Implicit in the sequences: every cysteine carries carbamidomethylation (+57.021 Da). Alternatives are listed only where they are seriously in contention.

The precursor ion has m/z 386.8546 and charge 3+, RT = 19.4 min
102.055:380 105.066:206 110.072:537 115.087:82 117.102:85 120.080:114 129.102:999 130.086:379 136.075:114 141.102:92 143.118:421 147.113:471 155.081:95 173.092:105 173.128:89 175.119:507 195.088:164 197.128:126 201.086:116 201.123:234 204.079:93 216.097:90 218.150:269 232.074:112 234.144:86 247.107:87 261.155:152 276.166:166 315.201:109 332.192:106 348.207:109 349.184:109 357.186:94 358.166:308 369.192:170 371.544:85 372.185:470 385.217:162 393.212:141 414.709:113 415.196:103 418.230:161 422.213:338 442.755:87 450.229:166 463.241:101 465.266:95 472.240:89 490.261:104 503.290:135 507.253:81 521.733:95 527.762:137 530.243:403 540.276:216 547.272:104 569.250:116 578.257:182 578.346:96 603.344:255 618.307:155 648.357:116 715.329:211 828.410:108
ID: VCALHDCKR (confidence 99%)
Chemical formula: C46H79N17O14S2; Explained intensity: 21%; Bond coverage: 6 of 8; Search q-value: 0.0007; From protein: Collagen alpha-5(VI) chain (Col6a5, A6H584); Protein's organism: Mus musculus; Order not shown by the fragments: H5-D6, C7-K8
What each peak is:
102.055 380 ?
105.066 206 ?
110.072 537 imm H
115.087 82 ?
117.102 85 ?
120.080 114 ?
129.102 999 ?
130.086 379 ?
136.075 114 ?
141.102 92 ?
143.118 421 ?
147.113 471 ?
155.081 95 ?
173.092 105 ?
173.128 89 ?
175.119 507 y1
195.088 164 ?
197.128 126 ?
201.086 116 ?
201.123 234 ?
204.079 93 ?
216.097 90 ?
218.150 269 ?
232.074 112 ?
234.144 86 ?
247.107 87 ?
261.155 152 ?
276.166 166 ?
315.201 109 ?
332.192 106 ?
348.207 109 ?
349.184 109 ?
357.186 94 ?
358.166 308 y5++
369.192 170 ?
371.544 85 ?
372.185 470 ?
385.217 162 ?
393.212 141 ?
414.709 113 y6++
415.196 103 ?
418.230 161 ?
422.213 338 ?
442.755 87 ?
450.229 166 y7++
463.241 101 y3
465.266 95 ?
472.240 89 ?
490.261 104 ?
503.290 135 ?
507.253 81 ?
521.733 95 y8-NH3++
527.762 137 ?
530.243 403 y8++
540.276 216 ?
547.272 104 ?
569.250 116 ?
578.257 182 ?
578.346 96 ?
603.344 255 ?
618.307 155 ?
648.357 116 ?
715.329 211 y5
828.410 108 y6
Likely co-fragmented peptide: KGDAPAAEAEAK, 3+, precursor 386.53. Ions: y1 147.113, y2 218.150, b4 372.185, y4 418.230, b6 540.276, y5 547.272, y6 618.307

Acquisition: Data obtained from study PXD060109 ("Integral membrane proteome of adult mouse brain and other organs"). Derived from Mus musculus. Recorded for this sample: genotype: wild type; material: bladder; extract: integral membrane fraction (carbonate-extracted); time: adult. Proteolysis: trypsin.